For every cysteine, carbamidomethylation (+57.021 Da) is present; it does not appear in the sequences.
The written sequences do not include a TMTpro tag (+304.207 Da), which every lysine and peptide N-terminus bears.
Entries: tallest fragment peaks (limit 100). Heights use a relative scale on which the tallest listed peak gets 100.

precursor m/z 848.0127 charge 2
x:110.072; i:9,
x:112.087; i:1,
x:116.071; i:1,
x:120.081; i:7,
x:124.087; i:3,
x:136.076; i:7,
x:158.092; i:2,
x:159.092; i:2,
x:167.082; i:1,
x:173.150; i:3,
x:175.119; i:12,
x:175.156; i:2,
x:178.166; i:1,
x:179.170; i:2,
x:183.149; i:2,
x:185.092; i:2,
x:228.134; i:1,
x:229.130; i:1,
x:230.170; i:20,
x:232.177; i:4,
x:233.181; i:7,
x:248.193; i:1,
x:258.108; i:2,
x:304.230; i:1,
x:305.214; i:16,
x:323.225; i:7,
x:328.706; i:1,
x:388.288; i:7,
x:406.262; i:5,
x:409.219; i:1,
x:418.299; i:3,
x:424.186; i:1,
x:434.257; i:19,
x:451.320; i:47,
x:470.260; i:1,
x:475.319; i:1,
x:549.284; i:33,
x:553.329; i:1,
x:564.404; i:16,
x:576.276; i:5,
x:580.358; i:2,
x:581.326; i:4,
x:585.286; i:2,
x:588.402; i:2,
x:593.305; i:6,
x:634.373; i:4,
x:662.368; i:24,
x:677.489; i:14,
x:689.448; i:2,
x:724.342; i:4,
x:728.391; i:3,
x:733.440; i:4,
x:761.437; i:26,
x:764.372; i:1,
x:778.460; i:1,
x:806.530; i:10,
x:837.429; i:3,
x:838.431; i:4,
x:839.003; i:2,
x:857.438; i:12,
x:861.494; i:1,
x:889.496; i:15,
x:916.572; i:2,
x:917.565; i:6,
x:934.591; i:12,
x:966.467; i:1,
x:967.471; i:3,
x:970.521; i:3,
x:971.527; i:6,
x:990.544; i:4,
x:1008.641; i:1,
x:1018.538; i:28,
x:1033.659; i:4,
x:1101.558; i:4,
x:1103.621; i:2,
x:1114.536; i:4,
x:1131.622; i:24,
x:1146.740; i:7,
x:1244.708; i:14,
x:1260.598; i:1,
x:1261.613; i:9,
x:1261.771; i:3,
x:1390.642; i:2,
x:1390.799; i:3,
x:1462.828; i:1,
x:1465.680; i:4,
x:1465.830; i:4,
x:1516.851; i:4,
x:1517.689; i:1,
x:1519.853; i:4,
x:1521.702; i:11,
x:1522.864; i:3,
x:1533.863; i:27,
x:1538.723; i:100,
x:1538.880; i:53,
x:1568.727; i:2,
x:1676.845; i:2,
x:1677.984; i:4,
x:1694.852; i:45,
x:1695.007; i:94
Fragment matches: 451.320 is y1, 564.404 is y2, 677.489 is y3, 806.530 is y4, 934.591 is y5, 1033.659 is y6, 1146.740 is y7, 1261.771 is y8, 434.257 is b1, 549.284 is b2, 662.368 is b3, 761.437 is b4, 889.496 is b5, 1018.538 is b6, 1131.622 is b7, 1244.708 is b8, 916.572 is y5-H2O, 917.565 is y5-NH3, 406.262 is a1, 634.373 is a3, 733.440 is a4, 990.544 is a6, 1103.621 is a7, 839.003 is parent-H2O²⁺, 470.260 is internal LVQE, 305.214 is whole tag
Top hit: EDLVQELIK
P(correct): 99%
Other contenders: nothing close
Calculated mass: 1694.0111 Da; From protein: Transport and Golgi organization protein 2 homolog (TANGO2, A0A9F2NC98); Protein's organism: Python bivittatus; Observed mass: 1694.011 Da

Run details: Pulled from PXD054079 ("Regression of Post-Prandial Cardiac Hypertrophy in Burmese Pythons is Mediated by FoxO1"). Sample origin: Python bivittatus. The protease used was trypsin. Source instrument: Q Exactive HF-X. Where isotope peaks gave a fragment's charge, it was converted to its singly charged m/z.